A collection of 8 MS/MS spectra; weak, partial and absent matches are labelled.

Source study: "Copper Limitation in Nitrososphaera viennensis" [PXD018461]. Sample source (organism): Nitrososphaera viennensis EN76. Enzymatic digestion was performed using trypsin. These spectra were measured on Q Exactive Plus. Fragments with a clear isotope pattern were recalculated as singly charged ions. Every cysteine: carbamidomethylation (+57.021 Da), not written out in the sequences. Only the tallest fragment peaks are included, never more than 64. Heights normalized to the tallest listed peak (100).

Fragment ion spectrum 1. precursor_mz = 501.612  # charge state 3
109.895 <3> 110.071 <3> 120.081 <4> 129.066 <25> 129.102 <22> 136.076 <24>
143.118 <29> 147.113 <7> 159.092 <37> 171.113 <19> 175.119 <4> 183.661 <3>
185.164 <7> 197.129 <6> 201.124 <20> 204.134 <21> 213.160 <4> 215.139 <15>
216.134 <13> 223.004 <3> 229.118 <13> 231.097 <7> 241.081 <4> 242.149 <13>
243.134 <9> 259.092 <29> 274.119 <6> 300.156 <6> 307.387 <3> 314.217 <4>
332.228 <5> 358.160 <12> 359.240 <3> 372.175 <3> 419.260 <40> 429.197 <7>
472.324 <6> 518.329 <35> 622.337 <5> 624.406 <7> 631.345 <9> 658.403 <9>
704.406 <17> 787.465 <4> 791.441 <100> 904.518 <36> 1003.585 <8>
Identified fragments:
b(2)+ 129.066
y(1)-H2O+ 129.102
GL-CO internal 143.118
y(1)+ 147.113
imm. W 159.092
GL internal 171.113
VI-CO internal 185.164
IS internal 201.124
y(2)+ 204.134
VI internal 213.160
LE-CO internal 215.139
SK internal 216.134
EV internal 229.118
EE-CO internal 231.097
EE-H2O internal 241.081
b(3)+ 242.149
LE internal 243.134
EE internal 259.092
SW internal 274.119
GLE internal 300.156
y(3)-H2O+ 314.217
y(3)+ 332.228
EEV internal 358.160
LEE internal 372.175
y(4)+ 419.260
GLEE internal 429.197
y(5)+ 518.329
y(11)-H2O++ 622.337
y(11)++ 631.345
y(6)+ 704.406
y(7)+ 791.441
y(8)+ 904.518
y(9)+ 1003.585
Top hit: AGLEEVISWVSKGK - 99%
Explained intensity: 88%
Backbone bonds with an ion: 11 of 13
From protein: Putative NAD-dependent alcohol dehydrogenase (NVIE_018980, A0A060HSL0)
Taxon: Nitrososphaera viennensis
Observed mass: 1501.814 Da

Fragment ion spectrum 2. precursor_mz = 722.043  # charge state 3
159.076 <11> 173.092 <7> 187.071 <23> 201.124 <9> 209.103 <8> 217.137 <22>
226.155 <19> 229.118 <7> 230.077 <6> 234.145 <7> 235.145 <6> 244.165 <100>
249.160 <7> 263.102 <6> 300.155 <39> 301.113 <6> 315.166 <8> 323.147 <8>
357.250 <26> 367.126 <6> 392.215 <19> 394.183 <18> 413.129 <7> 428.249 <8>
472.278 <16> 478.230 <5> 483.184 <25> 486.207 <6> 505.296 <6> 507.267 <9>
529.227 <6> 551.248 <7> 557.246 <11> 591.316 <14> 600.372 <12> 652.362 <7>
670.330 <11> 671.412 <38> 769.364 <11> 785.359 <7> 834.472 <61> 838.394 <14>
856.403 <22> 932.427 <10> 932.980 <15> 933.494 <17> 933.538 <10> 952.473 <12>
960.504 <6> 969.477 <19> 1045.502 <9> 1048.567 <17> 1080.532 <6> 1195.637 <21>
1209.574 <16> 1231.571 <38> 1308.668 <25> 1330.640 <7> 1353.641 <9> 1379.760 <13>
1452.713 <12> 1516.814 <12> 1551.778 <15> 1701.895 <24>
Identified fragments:
a(2)+ 159.076
b(2)+ 187.071
DL-CO internal 201.124
HA internal 209.103
y(2)-H2O+ 226.155
DL internal 229.118
y(2)+ 244.165
FD internal 263.102
b(3)+ 300.155
AKD internal 315.166
GQH internal 323.147
y(3)+ 357.250
GQHA internal 394.183
AKDL internal 428.249
y(4)+ 472.278
YAKD internal 478.230
YGQH internal 486.207
y(5)+ 600.372
y(6)+ 671.412
b(7)+ 785.359
y(7)+ 834.472
b(8)+ 856.403
y(16)++ 932.980
y(8)+ 933.538
b(17)-NH3++ 952.473
b(9)+ 969.477
y(9)+ 1048.567
y(10)+ 1195.637
b(11)+ 1231.571
b(12)+ 1330.640
y(12)+ 1379.760
y(13)+ 1516.814
y(15)+ 1701.895
Top hit: ADLYGQHAIFDVYAKDLPK - 99%
Explained intensity: 66%
Backbone bonds with an ion: 15 of 18
From protein: 50S ribosomal protein L3 (rpl3p, A0A060HGI5)
Taxon: Nitrososphaera viennensis
Observed mass: 2163.107 Da

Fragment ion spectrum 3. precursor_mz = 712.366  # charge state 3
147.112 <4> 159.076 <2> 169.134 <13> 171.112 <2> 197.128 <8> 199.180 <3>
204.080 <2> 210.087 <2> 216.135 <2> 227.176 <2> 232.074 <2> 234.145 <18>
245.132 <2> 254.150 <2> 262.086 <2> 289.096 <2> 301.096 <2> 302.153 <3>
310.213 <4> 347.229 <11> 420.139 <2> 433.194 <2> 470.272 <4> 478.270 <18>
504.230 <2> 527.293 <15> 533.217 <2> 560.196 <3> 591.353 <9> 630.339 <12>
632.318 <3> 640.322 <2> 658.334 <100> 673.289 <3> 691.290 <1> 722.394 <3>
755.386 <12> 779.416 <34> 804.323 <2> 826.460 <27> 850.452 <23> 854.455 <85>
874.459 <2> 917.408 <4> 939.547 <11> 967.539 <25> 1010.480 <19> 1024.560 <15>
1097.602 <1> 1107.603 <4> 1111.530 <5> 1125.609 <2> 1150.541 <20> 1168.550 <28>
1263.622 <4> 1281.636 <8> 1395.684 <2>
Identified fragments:
y(1)+ 147.112
GT internal 159.076
PV-CO internal 169.134
LG internal 171.112
PV internal 197.128
CA-CO internal 204.080
y(2)-H2O+ 216.135
CA internal 232.074
y(2)+ 234.145
MI internal 245.132
TC internal 262.086
CAG internal 289.096
GMI internal 302.153
PVL internal 310.213
y(3)+ 347.229
CAGM internal 420.139
GMIM internal 433.194
b(4)+ 470.272
y(4)+ 478.270
b(5)+ 527.293
y(5)+ 591.353
a(6)+ 630.339
y(12)-H2O++ 632.318
b(6)-H2O+ 640.322
b(6)+ 658.334
y(6)+ 722.394
b(7)+ 755.386
y(7)+ 779.416
a(8)+ 826.460
y(8)+ 850.452
b(8)+ 854.455
a(9)+ 939.547
b(9)+ 967.539
y(9)+ 1010.480
b(10)+ 1024.560
b(11)-H2O+ 1107.603
y(10)+ 1111.530
b(11)+ 1125.609
y(11)-H2O+ 1150.541
y(11)+ 1168.550
y(12)-H2O+ 1263.622
y(12)+ 1281.636
b(14)-H2O+ 1395.684
Top hit: RIAEGMPVLGTCAGMIMLSK - 99%
Explained intensity: 95%
Backbone bonds with an ion: 16 of 19
From protein: Pyridoxal 5'-phosphate synthase subunit PdxT (pdxT, A0A060HQ20)
Taxon: Nitrososphaera viennensis
Observed mass: 2134.076 Da

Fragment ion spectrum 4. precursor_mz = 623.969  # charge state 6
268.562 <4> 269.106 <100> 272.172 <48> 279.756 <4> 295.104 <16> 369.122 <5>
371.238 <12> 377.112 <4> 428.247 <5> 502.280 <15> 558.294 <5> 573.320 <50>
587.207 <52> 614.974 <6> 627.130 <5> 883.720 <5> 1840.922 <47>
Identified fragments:
b(2)+ 269.106
y(2)+ 272.172
y(3)+ 371.238
EGIK internal 428.247
y(4)+ 502.280
y(5)+ 573.320
b(5)+ 587.207
y(15)+ 1840.922
Top hit: MHCTGLEGEGIKEIVEDARIEDRNHFEAMVPR - 60%
Observed mass: 3737.770 Da

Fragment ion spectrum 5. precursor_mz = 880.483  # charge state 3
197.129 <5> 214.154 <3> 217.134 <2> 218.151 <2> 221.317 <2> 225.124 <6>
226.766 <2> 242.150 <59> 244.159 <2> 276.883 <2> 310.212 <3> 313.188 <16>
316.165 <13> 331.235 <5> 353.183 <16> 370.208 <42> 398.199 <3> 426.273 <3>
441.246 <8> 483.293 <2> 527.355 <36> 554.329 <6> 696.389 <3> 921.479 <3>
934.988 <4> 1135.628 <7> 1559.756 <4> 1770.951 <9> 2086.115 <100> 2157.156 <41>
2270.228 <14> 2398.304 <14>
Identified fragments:
PV internal 197.129
a(2)+ 214.154
y(2)+ 218.151
b(2)-NH3+ 225.124
b(2)+ 242.150
LPV internal 310.212
QLA internal 313.188
APF internal 316.165
y(3)+ 331.235
b(3)-NH3+ 353.183
b(3)+ 370.208
QQLA internal 441.246
b(4)+ 483.293
y(5)+ 527.355
b(5)+ 554.329
y(20)++ 1135.628
y(15)+ 1770.951
y(18)+ 2086.115
y(19)+ 2157.156
y(20)+ 2270.228
y(21)+ 2398.304
Top hit: LQQLAPFAPWDGRDFEKLPVLAK - 90%
Explained intensity: 93%
Backbone bonds with an ion: 8 of 22
From protein: Aconitate hydratase (aco, A0A060HP07)
Taxon: Nitrososphaera viennensis
Observed mass: 2638.427 Da

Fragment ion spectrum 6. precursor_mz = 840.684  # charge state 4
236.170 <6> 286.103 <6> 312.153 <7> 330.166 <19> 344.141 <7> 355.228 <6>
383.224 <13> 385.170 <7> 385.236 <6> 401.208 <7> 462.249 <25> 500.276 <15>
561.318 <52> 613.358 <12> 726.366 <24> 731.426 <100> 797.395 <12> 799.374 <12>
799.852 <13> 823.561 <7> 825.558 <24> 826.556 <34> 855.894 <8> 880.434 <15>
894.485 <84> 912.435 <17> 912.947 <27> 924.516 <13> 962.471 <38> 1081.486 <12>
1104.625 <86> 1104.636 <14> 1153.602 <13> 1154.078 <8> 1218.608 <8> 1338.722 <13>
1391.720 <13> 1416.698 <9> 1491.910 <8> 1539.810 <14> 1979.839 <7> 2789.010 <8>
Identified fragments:
y(8)+++ 312.153
b(6)+ 613.358
y(7)+ 797.395
y(15)++ 855.894
y(16)++ 912.435
y(9)+ 1081.486
y(22)++ 1218.608
b(13)+ 1338.722
Top hit: LAISEVPTLAIDDVVILENSSVM[Oxidation]HDEAVAHR - 90%
Explained intensity: 11%
Backbone bonds with an ion: 8 of 30
From protein: DNA-directed RNA polymerase subunit Rpo3 (rpoD, A0A060HFP5)
Taxon: Nitrososphaera viennensis
Observed mass: 3358.707 Da

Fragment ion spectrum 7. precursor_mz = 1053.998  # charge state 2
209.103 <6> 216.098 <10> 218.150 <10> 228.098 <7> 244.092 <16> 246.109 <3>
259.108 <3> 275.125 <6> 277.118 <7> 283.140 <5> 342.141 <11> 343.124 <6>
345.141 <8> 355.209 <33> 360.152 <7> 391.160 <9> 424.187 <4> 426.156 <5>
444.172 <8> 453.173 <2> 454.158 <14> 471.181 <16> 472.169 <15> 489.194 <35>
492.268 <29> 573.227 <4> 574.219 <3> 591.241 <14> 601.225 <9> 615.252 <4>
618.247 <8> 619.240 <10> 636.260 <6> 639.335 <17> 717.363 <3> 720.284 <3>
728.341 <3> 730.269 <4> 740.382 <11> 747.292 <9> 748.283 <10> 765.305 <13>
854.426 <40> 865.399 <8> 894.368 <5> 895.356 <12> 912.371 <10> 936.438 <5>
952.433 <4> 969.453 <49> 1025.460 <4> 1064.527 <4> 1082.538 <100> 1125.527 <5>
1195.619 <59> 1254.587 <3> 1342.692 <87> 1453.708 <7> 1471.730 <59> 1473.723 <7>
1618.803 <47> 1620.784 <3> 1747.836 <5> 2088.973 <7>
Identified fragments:
HA internal 209.103
TN internal 216.098
y(2)+ 218.150
b(3)-H2O+ 228.098
NE internal 244.092
b(3)+ 246.109
EF-H2O internal 259.108
HH internal 275.125
EF internal 277.118
b(4)-H2O+ 342.141
b(4)-NH3+ 343.124
TNE internal 345.141
y(3)+ 355.209
b(4)+ 360.152
NEF internal 391.160
FEF internal 424.187
b(5)-H2O+ 471.181
b(5)-NH3+ 472.169
b(5)+ 489.194
y(4)+ 492.268
b(6)-H2O+ 618.247
b(6)-NH3+ 619.240
b(6)+ 636.260
y(5)+ 639.335
y(6)+ 740.382
b(7)-H2O+ 747.292
b(7)-NH3+ 748.283
b(7)+ 765.305
y(7)+ 854.426
b(8)-H2O+ 894.368
b(8)+ 912.371
y(8)-NH3+ 952.433
y(8)+ 969.453
b(9)+ 1025.460
y(9)-H2O+ 1064.527
y(9)+ 1082.538
y(10)+ 1195.619
y(11)+ 1342.692
y(12)+ 1471.730
y(13)+ 1618.803
y(14)+ 1747.836
Top hit: SGTNEFEFILDNTFHHAK - 99%
Explained intensity: 85%
Backbone bonds with an ion: 14 of 17
From protein: Biotin carboxyl carrier protein of putative acetyl-CoA/ propionyl-CoA carboxylase (accA, A0A060HPY2)
Taxon: Nitrososphaera viennensis
Observed mass: 2105.981 Da

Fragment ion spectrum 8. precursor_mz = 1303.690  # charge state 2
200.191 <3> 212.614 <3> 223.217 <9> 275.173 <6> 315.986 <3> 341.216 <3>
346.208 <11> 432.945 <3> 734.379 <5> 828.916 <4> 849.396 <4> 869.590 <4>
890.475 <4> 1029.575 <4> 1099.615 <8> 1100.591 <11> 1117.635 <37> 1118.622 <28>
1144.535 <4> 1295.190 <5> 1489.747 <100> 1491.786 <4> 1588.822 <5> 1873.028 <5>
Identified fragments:
y(3)+ 275.173
b(3)+ 341.216
y(4)+ 346.208
b(6)+ 734.379
y(9)+ 849.396
b(8)+ 890.475
b(10)-H2O+ 1099.615
b(10)-NH3+ 1100.591
b(10)+ 1117.635
parent-NH3++ 1295.190
y(15)+ 1489.747
y(16)+ 1588.822
y(19)+ 1873.028
Top hit: QVLTEYGVKVPPYALVTSEADAAGK - 90%
Explained intensity: 74%
Backbone bonds with an ion: 8 of 24
From protein: CoA-binding protein (NVIE_003120, A0A060HMT2)
Taxon: Nitrososphaera viennensis
Observed mass: 2605.365 Da